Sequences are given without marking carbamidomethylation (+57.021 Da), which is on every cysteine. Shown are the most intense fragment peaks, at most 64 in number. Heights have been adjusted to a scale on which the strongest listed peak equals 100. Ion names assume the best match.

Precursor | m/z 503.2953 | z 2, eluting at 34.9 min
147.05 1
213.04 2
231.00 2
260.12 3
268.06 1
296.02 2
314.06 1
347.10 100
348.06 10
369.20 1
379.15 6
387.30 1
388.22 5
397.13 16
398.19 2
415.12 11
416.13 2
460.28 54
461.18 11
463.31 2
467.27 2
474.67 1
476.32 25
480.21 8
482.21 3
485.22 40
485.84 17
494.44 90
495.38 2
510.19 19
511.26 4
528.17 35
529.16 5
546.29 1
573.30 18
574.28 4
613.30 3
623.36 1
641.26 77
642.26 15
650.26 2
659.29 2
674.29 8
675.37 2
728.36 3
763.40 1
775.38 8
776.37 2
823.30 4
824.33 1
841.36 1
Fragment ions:
  147.05 y1
  260.12 y2
  347.10 y3
  460.28 y4
  573.30 y5
  674.29 y6
  775.38 y7
  388.22 y7(2+)
  659.29 b6
  379.15 y7-H2O(2+)
  415.12 b4-H2O
  528.17 b5-H2O
  641.26 b6-H2O
  728.36 b7-H2O
  494.44 precursor-H2O(2+)
  416.13 b4-H2O 13C
  461.18 y4 13C
  574.28 y5 13C
  642.26 b6-H2O 13C
  675.37 y6 13C
  776.37 y7 13C
Peptide matches:
- ETTTLISLK | 0.99
Modifications: none
Theoretical neutral mass: 1004.5754 Da
Precursor mass error: +0.7 ppm
Bond coverage: 7 of 8
Observed mass: 1004.576 Da

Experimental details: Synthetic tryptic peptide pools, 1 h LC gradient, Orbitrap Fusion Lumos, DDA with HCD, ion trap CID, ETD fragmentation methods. Recorded for this sample: run type: standard; material: synthetic tryptic peptide pool. The fragmentation method was CID. Fragment tolerance: 0.5 m/z. Origin: chemical peptide synthesis.